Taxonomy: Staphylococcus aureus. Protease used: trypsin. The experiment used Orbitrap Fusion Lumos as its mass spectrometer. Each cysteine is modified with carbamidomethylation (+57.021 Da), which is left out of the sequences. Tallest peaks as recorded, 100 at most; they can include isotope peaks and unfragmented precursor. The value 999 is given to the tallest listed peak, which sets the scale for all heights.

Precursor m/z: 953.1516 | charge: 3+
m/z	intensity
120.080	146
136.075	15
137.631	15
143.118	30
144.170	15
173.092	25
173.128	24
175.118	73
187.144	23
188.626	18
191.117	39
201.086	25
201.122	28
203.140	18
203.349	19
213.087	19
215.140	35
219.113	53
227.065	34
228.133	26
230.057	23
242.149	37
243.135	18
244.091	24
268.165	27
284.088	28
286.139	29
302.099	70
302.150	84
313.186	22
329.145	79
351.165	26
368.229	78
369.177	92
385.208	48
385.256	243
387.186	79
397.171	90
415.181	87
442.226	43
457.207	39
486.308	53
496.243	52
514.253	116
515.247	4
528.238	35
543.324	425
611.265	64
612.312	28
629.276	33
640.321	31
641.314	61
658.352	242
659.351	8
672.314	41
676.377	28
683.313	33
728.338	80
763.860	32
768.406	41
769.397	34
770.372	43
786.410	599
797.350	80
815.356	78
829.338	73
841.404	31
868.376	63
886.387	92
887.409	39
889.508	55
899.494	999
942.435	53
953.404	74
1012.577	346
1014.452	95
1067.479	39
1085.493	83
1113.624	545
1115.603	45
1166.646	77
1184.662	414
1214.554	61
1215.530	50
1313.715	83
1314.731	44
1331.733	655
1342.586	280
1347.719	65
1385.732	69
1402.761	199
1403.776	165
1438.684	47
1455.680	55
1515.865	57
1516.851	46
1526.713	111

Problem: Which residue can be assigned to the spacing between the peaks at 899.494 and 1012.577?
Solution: The spacing of 113.083 matches leucine or isoleucine (L/I), whose residue mass is 113.084.

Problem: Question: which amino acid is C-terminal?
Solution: Arginine (R).

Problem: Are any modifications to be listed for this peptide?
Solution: No, there is none to report.

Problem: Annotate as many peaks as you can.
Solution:
m/z 120.080: immonium F
m/z 173.092: internal AT
m/z 175.118: y(1)
m/z 187.144: internal TI-28
m/z 191.117: internal AF-28
m/z 201.086: internal AE
m/z 215.140: internal TI
m/z 219.113: internal AF
m/z 227.065: b(2)-18
m/z 242.149: internal QL
m/z 244.091: internal QD
m/z 284.088: b(3)-18
m/z 286.139: internal DGL
m/z 302.099: b(3)
m/z 313.186: internal QLA
m/z 329.145: internal QAE
m/z 368.229: y(3)-17
m/z 385.208: internal DGLV
m/z 385.256: y(3)
m/z 387.186: a(4)
m/z 397.171: b(4)-18
m/z 415.181: b(4)
m/z 442.226: internal AEQL
m/z 457.207: internal QAEQ
m/z 486.308: y(4)
m/z 496.243: b(5)-18
m/z 514.253: b(5)
m/z 543.324: y(5)
m/z 611.265: b(6)-18
m/z 629.276: b(6)
m/z 641.314: y(6)-17
m/z 658.352: y(6)
m/z 659.351: y(6) M+1
m/z 768.406: y(7)-18
m/z 786.410: y(7)
m/z 797.350: b(7)-18
m/z 815.356: b(7)
m/z 868.376: b(8)-18
m/z 886.387: b(8)
m/z 899.494: y(8)
m/z 1012.577: y(9)
m/z 1014.452: b(9)
m/z 1067.479: b(10)-18
m/z 1085.493: b(10)
m/z 1113.624: y(10)
m/z 1166.646: y(11)-18
m/z 1184.662: y(11)
m/z 1313.715: y(12)-18
m/z 1331.733: y(12)
m/z 1342.586: b(12)
m/z 1385.732: y(13)-17
m/z 1402.761: y(13)
m/z 1403.776: y(13) M+1
m/z 1455.680: b(13)
m/z 1515.865: y(14)
m/z 1526.713: b(14)

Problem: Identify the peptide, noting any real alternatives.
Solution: EDGLVDWAQAEQLAFATILQDGTPIR, secure

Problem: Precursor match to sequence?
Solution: Against the calculated m/z of 953.1504, the error is +1.3 ppm.

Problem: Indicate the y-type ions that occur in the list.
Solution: y1, y3, y4, y5, y6, y7, y8, y9, y10, y11, y12, y13 and y14.